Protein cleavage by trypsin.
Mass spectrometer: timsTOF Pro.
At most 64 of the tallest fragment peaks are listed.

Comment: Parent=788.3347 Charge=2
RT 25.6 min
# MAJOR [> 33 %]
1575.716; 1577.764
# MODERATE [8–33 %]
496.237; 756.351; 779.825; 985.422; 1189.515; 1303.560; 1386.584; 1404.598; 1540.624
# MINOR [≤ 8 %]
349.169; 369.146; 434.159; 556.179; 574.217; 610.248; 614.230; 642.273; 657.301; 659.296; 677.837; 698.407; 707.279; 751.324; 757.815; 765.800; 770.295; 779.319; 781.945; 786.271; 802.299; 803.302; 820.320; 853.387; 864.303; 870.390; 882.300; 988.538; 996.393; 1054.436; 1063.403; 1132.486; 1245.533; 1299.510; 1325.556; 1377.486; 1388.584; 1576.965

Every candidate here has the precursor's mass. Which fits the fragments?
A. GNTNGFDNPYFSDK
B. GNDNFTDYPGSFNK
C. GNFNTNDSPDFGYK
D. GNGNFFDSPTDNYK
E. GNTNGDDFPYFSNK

Which one? A, GNTNGFDNPYFSDK.

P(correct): 0.99
Assignments:
y6	756.351
y12	1404.598
precursor-NH3++	779.825
y8	985.422
y10	1189.515
y11	1303.560
y12-H2O	1386.584
y4	496.237
y7	870.390
precursor-H2O++	779.319
y9	1132.486
y3	349.169
b8-NH3	803.302
b10-NH3	1063.403
y5	659.296
b6-NH3	574.217
b4-H2O	369.146
b8-H2O	802.299
b8	820.320
int PYFSD	610.248
y5-NH3	642.273